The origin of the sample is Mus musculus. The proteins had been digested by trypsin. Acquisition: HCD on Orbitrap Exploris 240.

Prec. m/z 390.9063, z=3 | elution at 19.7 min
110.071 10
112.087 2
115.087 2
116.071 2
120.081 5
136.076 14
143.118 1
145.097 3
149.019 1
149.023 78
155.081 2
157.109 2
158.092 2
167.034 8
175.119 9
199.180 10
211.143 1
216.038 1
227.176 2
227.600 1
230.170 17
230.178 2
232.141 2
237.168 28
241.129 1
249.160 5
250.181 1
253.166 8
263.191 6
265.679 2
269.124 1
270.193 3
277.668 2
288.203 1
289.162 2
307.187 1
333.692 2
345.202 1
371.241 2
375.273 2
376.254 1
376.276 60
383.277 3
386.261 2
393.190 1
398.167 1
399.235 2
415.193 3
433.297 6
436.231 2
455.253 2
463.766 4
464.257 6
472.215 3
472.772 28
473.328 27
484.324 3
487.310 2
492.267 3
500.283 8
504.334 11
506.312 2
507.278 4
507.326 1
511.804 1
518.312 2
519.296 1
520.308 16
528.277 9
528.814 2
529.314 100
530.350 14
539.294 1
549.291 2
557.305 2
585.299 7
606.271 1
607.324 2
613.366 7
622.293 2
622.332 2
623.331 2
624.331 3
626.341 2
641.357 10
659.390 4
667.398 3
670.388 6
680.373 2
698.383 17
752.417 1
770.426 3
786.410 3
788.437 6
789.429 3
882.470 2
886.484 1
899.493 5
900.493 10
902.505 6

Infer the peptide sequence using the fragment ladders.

The neutral mass of the precursor (m/z 390.9063, 3+) is 1169.697 Da.

From a start of water plus a proton (19.018), the y ions read from the C-terminal end:
y1 376.276: +357.258 = K(+229.16)
y2 473.328: +97.052 = P
y3 530.350: +57.022 = G
y4 659.390: +129.040 = E
y5 788.437: +129.047 = E
Last y ion to whole peptide (MH+): 382.27 = residues not identified by this step

b ladder from the N-terminus, baseline proton = 1.007:
b2 227.176: +226.169 = a gap consistent with L/I + L/I
b3 383.277: +156.101 = R
b5 641.357: +258.080 = a gap consistent with E + E
b6 698.383: +57.026 = G
How far from the last b ion to MH+ minus water? 454.31 = a gap consistent with K(+229.16) + P

So far the sequence reads [gap 226.169]REEGPK[TMT6plex], with masses in place of the unread parts.

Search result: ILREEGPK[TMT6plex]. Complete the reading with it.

226.169 = IL (calculated 226.168)
Peptide mass: 1169.697 Da (calculated).

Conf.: 99%
What each peak is: Imm-R-NH3 = 112.087, GP internal = 155.081, a2 = 199.180, b2 = 227.176, whole tag = 230.170, y2++ = 237.168, y3++ = 265.679, LR internal = 270.193, y1 = 376.276, b3 = 383.277, LRE internal = 399.235, REE internal = 415.193, y6-H2O++ = 463.766, y6-NH3++ = 464.257, REEG internal = 472.215, y6++ = 472.772, y2 = 473.328, y7-H2O++ = 520.308, LREE internal = 528.277, y7++ = 529.314, y3 = 530.350, a5 = 613.366, b5-NH3 = 624.331, b5 = 641.357, y4 = 659.390, a6 = 670.388, b6-H2O = 680.373, b6 = 698.383, y5-H2O = 770.426, y5 = 788.437